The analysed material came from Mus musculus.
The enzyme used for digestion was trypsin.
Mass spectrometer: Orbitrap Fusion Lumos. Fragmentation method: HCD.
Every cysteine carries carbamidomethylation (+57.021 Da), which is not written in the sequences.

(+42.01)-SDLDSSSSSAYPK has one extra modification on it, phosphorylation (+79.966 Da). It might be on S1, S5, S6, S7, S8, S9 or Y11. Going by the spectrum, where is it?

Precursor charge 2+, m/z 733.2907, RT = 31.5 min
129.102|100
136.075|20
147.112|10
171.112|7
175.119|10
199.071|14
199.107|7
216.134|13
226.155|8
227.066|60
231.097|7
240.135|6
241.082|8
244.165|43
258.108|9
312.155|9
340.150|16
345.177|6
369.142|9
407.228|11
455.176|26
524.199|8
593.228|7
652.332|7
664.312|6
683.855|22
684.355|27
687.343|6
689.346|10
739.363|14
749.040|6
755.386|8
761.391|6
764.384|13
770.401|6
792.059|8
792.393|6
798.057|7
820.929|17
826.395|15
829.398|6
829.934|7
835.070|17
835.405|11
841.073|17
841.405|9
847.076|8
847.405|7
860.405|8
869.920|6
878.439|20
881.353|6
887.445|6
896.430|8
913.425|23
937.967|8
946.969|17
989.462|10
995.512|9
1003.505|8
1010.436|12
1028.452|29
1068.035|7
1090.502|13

S1 fits y(9) at 913.425 and y(10) at 1028.452; the alternative, S5, fails to. Ion(s) y(8) at 826.395, y(9) at 913.425 and y(10) at 1028.452: match for S1, no match for S6. Checked against y(8) at 826.395, y(9) at 913.425 and y(10) at 1028.452: S1 fits, no fit for S7. So it is S1: (+42.01)-S(+79.97)DLDSSSSSAYPK.

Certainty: 0.99
Assignments:
147.112: y(1) +K
244.165: y(2) +P
407.228: y(3) +Y
652.332: y(6) +SSA
739.363: y(7) +S
826.395: y(8) +S
913.425: y(9) +S
1028.452: y(10) +D
129.102: y(1)-18
226.155: y(2)-18
1010.436: y(10)-18
227.066: b(2)-98
340.150: b(3)-98
455.176: b(4)-98
136.075: immonium Y